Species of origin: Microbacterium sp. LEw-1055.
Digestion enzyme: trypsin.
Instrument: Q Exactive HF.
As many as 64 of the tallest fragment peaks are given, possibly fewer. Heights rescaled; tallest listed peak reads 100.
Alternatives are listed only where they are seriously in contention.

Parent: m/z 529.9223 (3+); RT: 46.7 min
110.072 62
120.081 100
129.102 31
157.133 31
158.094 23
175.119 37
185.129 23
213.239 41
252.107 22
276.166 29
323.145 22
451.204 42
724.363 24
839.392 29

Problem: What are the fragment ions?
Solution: 120.081 is immonium F, 110.072 is immonium H, 451.204 is b5+, 175.119 is y1+, 276.166 is y2+, 839.392 is y7+, 724.363 is y6+, 158.094 is y1-NH3+, 323.145 is b4+, 252.107 is b3+

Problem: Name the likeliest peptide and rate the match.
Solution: HGGAQANIDAFTETR - 99%

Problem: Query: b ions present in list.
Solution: b3, b4 and b5.